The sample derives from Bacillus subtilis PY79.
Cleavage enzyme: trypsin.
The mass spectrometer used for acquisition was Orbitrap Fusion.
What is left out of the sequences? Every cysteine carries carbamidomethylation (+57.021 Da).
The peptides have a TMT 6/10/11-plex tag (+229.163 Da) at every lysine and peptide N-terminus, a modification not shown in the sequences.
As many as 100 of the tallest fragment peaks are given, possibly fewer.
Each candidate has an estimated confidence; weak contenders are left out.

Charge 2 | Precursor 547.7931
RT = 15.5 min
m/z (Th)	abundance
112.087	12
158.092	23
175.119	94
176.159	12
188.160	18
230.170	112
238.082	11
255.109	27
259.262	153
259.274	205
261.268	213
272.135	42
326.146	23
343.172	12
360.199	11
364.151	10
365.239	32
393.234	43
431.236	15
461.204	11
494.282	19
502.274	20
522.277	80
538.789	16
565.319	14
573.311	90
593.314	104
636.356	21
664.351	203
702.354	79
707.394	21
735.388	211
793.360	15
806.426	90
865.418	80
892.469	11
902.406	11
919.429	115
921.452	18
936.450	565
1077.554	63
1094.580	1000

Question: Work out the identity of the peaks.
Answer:
y1 +R	175.119
y3 +AN	360.199
y4 +A	431.236
y5 +A	502.274
y6 +A	573.311
y7 +E	702.354
b1 +Y	393.234
b2 +E	522.277
b3 +A	593.314
b4 +A	664.351
b5 +A	735.388
b6 +A	806.426
y1-17	158.092
y2-17	272.135
y3-17	343.172
a1	365.239
a2	494.282
a3	565.319
a4	636.356
a5	707.394
precursor-18^2	538.789
precursor	1094.580
R-17 immonium	112.087
whole tag	230.170

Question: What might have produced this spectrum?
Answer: YEAAAANR, confident

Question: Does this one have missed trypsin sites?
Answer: None present.

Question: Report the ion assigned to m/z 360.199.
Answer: The ion at m/z 360.199 is y3, corresponding to the last 3 residues (ANR), charge 1+.

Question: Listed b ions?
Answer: b1, b2, b3, b4, b5 and b6.

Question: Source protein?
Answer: Diaminopimelate decarboxylase (lysA, P23630), residues 338 to 345.